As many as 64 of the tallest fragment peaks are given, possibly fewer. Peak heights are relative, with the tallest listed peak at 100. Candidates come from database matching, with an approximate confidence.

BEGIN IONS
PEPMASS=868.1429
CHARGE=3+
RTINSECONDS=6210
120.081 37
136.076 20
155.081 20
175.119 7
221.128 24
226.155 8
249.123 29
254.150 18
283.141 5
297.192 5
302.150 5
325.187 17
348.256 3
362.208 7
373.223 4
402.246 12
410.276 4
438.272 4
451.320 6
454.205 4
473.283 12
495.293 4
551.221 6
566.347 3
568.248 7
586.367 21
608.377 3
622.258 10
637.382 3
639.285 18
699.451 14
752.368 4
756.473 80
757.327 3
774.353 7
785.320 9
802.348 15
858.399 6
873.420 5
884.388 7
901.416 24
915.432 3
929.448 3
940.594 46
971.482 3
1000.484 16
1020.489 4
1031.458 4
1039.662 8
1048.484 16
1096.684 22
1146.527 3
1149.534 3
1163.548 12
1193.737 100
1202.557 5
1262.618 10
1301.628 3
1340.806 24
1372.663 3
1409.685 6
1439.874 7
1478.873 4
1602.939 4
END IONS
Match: TFIPGQGNNAYVFPGVALGIIAGGIR - 0.99
Mods: none | Chemical formula: C121H188N32O32 | Mass error: +0.0 ppm | Explained intensity: 75% | Cleavages seen: 16 of 25
Fragment assignments:
y13 1193.737
y8 756.473
y10 940.594
F immonium 120.081
b2 249.123
a2 221.128
y14 1340.806
y12 1096.684
y6 586.367
internal PG 155.081
Y immonium 136.076
internal PGV 254.150
internal PGVA 325.187
b10 1000.484
y7 699.451
y4 402.246
y5 473.283
b11 1163.548
b12 1262.618
y11 1039.662
internal PGQGNN 568.248
y15 1439.874
y1 175.119
b3 362.208
b13 1409.685
internal PGQ 283.141
internal FPG 302.150
internal PGVAL 438.272
internal PGQGN 454.205
y16 1602.939
internal PGVALG 495.293
b11-NH3 1146.527
b9 929.448

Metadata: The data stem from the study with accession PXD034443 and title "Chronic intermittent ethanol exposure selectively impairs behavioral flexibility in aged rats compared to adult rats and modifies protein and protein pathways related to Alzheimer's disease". Taxonomy: Rattus norvegicus. Digestion: trypsin. Run on Q Exactive HF.